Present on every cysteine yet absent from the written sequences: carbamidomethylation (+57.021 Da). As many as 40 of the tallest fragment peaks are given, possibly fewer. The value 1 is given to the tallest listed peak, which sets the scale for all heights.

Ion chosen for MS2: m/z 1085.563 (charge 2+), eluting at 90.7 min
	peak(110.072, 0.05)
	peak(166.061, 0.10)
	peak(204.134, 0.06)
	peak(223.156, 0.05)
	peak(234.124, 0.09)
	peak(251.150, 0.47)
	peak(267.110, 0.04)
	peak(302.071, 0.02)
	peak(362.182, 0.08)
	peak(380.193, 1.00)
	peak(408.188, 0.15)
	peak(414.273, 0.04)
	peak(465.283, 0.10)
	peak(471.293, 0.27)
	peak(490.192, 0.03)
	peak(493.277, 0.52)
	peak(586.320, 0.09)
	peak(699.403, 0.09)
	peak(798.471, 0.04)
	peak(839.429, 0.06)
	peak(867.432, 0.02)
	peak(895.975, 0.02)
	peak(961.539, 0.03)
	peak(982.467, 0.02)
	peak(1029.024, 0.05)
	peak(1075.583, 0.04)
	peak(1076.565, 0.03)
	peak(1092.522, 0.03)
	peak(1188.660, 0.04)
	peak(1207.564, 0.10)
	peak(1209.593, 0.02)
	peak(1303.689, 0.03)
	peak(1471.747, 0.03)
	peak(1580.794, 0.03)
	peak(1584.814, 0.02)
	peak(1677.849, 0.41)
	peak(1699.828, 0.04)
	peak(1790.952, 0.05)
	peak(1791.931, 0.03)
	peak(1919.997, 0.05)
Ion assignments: 204.134 y2 | 414.273 y4 | 471.293 y5 | 586.320 y6 | 699.403 y7 | 798.471 y8 | 961.539 y9 | 1075.583 y10 | 1188.660 y11 | 1303.689 y12 | 1580.794 y15 | 1677.849 y16 | 839.429 y16^2+ | 1790.952 y17 | 895.975 y17^2+ | 1919.997 y18 | 1029.024 y19^2+ | 251.150 b2 | 380.193 b3 | 493.277 b4 | 867.432 b8 | 982.467 b9 | 1209.593 b11 | 1584.814 b14 | 1699.828 b15 | 362.182 b3-18 | 223.156 a2 | 465.283 a4 | 1076.565 precursor-18^2+ | 267.110 int. HE | 490.192 int. PGGYD | 110.072 immonium H
Proposed peptides:
  IHELPGGYDINYVIDGPIGK (confident, 99%)
Modifications: none; Molecular formula: C100H152N24O30; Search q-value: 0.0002; Observed mass: 2169.111 Da; Stretches of unproven order: G6-Y8, P17-I18, G19-K20

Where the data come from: In terms of species, the sample is from Arabidopsis thaliana. The sample: strain: Columbia-0; genotype: wild type. The digest was prepared with trypsin. Instrument = Q Exactive HF; fragmentation = HCD.